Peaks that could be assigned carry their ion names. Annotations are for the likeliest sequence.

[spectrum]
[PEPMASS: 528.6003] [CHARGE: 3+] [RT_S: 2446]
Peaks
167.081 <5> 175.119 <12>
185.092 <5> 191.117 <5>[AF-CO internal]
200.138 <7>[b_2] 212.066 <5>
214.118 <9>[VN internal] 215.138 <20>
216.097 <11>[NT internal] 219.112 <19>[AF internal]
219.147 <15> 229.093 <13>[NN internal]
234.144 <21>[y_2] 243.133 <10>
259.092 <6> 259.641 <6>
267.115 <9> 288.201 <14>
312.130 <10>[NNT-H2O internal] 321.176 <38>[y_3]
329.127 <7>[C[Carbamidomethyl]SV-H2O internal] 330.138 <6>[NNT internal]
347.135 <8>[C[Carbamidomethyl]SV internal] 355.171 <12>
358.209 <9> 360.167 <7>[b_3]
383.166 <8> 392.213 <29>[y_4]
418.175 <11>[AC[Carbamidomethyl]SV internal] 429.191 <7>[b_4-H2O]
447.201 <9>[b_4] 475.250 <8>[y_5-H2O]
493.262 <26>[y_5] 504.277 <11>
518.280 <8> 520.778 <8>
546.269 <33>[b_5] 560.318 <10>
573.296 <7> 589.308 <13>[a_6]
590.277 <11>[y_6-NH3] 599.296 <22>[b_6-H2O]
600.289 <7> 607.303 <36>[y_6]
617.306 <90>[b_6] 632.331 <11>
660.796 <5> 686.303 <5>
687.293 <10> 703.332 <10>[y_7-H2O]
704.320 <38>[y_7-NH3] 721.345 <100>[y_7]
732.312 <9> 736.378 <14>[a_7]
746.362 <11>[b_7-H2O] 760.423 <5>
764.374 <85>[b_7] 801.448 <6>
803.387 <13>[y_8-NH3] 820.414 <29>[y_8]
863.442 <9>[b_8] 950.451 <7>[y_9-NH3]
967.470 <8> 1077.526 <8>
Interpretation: KAC[Carbamidomethyl]SVAFVNNTASSK, probability 99%
PTMs: carbamidomethylation on C3
Chemical formula: C66H110N20O23S
Theoretical neutral mass: 1582.7773 Da
Backbone bonds with an ion: 12 of 14
Neutral mass: 1582.779 Da
Specificity: one end was not made by the enzyme
Residues whose order the peaks leave open: K1-A2, S14-K15

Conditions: The proteins underwent trypsin digestion. Source instrument: Q Exactive.